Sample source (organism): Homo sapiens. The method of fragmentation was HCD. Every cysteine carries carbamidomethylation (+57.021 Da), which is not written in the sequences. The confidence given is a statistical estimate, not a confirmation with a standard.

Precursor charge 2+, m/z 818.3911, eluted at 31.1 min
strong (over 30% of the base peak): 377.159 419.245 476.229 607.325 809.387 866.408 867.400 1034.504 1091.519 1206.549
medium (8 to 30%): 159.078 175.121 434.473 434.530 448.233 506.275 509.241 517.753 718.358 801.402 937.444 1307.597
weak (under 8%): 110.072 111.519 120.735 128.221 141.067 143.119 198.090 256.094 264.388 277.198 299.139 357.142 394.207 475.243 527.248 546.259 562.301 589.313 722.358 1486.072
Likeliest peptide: LGTGTDGPAGSDTSPFR
Estimated confidence: 99%
Chemical formula: C68H106N20O27
Monoisotopic mass: 1634.7536 Da
Order not shown by the fragments: L1-G4, P15-F16
What each peak is:
  141.067 int(GT-H2O)
  143.119 a(2)
  159.078 int(GT)
  175.121 y(1)
  419.245 y(3)
  506.275 y(4)
  509.241 y(10)-NH3²⁺
  517.753 y(10)²⁺
  527.248 b(6)-H2O
  546.259 y(11)²⁺
  589.313 y(5)-H2O
  607.325 y(5)
  722.358 y(6)
  809.387 y(7)
  866.408 y(8)
  937.444 y(9)
  1034.504 y(10)
  1091.519 y(11)
  1206.549 y(12)
  1307.597 y(13)